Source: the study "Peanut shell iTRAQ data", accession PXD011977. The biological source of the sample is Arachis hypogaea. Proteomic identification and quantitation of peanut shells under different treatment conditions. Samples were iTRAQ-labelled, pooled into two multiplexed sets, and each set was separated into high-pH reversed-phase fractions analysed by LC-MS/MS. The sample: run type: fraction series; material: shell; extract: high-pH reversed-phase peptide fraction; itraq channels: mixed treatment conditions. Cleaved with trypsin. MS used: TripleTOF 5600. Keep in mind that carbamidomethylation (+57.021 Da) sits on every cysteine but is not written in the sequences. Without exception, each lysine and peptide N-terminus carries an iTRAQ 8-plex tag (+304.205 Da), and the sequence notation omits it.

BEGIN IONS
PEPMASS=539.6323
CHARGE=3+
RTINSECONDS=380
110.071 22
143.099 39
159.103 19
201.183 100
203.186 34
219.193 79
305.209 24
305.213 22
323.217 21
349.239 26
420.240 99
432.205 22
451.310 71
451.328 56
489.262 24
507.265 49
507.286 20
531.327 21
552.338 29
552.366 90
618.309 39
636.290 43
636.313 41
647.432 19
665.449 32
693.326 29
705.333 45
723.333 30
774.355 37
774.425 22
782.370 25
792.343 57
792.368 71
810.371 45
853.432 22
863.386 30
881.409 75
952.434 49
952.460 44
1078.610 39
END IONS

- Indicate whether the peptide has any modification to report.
  The answer is no.

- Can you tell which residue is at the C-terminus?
  K, lysine.

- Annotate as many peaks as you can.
  y1 +K	451.310
y2 +T	552.366
y3 +L	665.449
b1 +D	420.240
b2 +S	507.265
b3 +E	636.313
b4 +S	723.333
b5 +S	810.371
b6 +A	881.409
b7 +A	952.460
y3-H2O	647.432
b2-H2O	489.262
b3-H2O	618.309
b4-H2O	705.333
b5-H2O	792.368
intact tag	305.213

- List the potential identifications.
  DSESSAALTK (prob. 0.99)

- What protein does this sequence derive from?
  Glucose-6-phosphate 1-dehydrogenase (Ahy_A04g017237, A0A445DAE4), residues 263 to 272 (shared; other genes: 2).